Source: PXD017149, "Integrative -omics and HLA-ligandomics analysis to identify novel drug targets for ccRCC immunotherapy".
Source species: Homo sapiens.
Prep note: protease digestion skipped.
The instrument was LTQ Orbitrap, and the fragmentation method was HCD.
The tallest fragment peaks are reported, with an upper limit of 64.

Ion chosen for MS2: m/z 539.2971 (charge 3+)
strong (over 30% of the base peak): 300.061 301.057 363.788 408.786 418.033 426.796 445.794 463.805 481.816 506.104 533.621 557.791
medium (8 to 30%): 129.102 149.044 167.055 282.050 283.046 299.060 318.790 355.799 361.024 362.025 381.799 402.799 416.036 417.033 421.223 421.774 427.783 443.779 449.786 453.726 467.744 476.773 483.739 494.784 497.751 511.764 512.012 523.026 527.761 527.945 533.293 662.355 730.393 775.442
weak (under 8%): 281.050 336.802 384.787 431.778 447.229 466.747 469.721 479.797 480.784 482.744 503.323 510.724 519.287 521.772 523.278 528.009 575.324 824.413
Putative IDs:
#1 NRRVWELSKANSR, 90%
Mods: none; Chemical formula: C68H114N26O20; Calculated monoisotopic mass: 1614.8703 Da; Error: -0.5 ppm; Explained intensity: 12%; Cleavages seen: 4 of 12; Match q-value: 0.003; From protein: Antithrombin-III (SERPINC1, P01008); Residues: 77-89; Organism: Homo sapiens; Observed mass: 1614.869 Da
Explained peaks:
* 447.229 = y4
* 575.324 = y5
* 662.355 = y6
* 775.442 = y7
* 421.223 = b6^2+
* 824.413 = b6-17
* 533.293 = prec-18^3+
* 533.621 = prec-17^3+